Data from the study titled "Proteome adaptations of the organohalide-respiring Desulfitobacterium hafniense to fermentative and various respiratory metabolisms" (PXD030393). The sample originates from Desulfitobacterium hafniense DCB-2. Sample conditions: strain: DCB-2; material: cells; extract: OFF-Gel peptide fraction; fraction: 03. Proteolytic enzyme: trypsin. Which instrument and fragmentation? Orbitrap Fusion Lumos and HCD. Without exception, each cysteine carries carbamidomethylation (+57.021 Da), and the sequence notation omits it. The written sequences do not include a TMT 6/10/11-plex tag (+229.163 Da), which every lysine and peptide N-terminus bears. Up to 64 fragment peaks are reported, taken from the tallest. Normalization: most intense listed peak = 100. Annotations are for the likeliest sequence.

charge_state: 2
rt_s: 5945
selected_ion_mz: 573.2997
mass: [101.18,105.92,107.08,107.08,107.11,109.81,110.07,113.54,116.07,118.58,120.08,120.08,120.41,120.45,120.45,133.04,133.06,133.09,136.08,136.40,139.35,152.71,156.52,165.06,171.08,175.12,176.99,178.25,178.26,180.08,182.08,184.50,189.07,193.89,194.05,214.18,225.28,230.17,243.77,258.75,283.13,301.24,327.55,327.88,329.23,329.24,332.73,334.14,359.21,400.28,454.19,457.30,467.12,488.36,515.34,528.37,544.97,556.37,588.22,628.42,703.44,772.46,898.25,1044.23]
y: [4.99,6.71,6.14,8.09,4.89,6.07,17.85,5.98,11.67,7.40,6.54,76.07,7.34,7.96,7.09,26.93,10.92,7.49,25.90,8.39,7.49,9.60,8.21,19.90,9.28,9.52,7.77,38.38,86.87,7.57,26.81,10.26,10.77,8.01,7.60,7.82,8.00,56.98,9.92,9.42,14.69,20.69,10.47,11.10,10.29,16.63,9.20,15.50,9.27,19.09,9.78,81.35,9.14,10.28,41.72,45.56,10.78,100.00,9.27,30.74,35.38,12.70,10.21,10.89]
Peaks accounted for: 556.37 = b4, 457.30 = b3, 120.08 = imm. F, 230.17 = cleaved tag, 528.37 = a4, 703.44 = b5, 133.04 = imm. C(cam), 182.08 = y1, 136.08 = imm. Y, 301.24 = a1, 400.28 = b2, 329.24 = b1, 283.13 = y2
Peptide call: VAGVFCTY
Certainty: 0.99
Alternative assignments: none
Mods: only the fixed ones | Formula: C50[13C]4H81N10[15N]O14S | Calculated monoisotopic mass: 1144.5790 Da | Precursor error: +5.1 ppm | Share of listed intensity explained: 46% | Backbone bonds with an ion: 7 of 7 | From protein: 2-hydroxyglutaryl-CoA dehydratase D-component (Dhaf_3912, B8FSD9) | Protein's organism: Desulfitobacterium hafniense | Observed mass: 1144.585 Da | Termini: one end was not made by the enzyme | Order taken from the database: none